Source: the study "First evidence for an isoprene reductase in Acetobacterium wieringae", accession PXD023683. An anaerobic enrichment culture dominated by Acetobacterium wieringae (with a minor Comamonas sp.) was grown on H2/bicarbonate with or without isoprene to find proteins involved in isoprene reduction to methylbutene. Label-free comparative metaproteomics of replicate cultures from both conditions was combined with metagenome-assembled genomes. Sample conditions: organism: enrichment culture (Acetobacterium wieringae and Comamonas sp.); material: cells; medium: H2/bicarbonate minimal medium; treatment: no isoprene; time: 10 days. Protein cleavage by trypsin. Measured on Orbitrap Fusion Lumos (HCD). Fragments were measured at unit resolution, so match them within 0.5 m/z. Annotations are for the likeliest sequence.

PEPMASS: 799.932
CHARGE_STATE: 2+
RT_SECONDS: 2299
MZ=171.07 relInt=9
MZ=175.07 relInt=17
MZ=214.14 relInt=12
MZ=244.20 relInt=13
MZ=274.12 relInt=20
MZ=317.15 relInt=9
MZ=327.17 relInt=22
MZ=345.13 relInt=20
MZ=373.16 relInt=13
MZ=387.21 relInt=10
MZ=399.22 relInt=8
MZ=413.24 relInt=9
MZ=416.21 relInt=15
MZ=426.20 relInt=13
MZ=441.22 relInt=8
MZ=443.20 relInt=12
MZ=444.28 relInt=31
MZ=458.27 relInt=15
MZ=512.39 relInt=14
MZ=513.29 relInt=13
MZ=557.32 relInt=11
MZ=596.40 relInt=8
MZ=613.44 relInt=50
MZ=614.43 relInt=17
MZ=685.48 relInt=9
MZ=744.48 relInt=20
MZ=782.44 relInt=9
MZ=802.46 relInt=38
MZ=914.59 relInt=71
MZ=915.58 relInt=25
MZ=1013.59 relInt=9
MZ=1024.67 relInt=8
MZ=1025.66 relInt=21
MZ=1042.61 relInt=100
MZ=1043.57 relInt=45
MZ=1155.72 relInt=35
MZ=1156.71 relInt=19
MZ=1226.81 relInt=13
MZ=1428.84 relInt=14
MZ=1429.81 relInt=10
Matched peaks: y1 +R at 175.07; y5 at 613.44; y6 +M at 744.48; y8 +LG at 914.59; y9 +Q at 1042.61; y10 +I at 1155.72; y11 +A at 1226.81; y13 +SD at 1428.84; b2 +AV at 171.07; b4 +SD at 373.16; b5 +A at 444.28; b6 +I at 557.32; b7 +Q at 685.48; y5-NH3 at 596.40; y9-H2O at 1024.67; y9-NH3 at 1025.66; b5-H2O at 426.20; a5 at 416.21; y5 iso1 at 614.43; y8 iso1 at 915.58; y9 iso1 at 1043.57; y10 iso1 at 1156.71; y13 iso1 at 1429.81
Peptide call: AVSDAIQLGMPLVER 0.99
Modifications: none; Elemental formula: C69H119N19O22S; Calculated monoisotopic mass: 1597.8498 Da; Matched intensity: 71%; Bonds covered: 8 of 14; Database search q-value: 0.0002; Neutral mass: 1597.849 Da; Residues whose order the peaks leave open: A1-V2, S3-D4, L8-G9, P11-E14